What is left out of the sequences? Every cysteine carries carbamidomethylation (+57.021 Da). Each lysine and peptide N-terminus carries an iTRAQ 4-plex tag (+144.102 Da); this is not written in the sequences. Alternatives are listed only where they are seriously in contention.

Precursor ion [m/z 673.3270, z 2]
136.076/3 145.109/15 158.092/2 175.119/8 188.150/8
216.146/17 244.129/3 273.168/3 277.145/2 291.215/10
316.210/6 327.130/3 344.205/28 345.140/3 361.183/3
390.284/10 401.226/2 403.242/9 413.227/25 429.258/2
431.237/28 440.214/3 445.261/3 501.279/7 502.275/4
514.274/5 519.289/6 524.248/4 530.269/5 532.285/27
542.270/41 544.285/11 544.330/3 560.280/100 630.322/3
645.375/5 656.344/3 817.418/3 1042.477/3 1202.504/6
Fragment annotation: 291.22 is y1; 390.28 is y2; 361.18 is b2; 524.25 is b3; 544.33 is y4-H2O; 136.08 is immonium Y; 145.11 is whole tag
Best match: SEYMEGDVK (probable)
Mods: only the fixed ones
Chemical formula: C52[13C]6H92N12[15N]2O20S
Explained intensity: 11%
Cleavages seen: 4 of 8
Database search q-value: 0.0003
Source protein: Aminopeptidase N (Anpep, P97449)
Position in protein: 196-204
Organism: Mus musculus

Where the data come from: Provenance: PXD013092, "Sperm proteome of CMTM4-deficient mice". Sample from Mus musculus. The sample: material: sperm; itraq mix: Cmtm4 knockout and wild type. The sample was digested using trypsin. Acquisition was done on Q Exactive.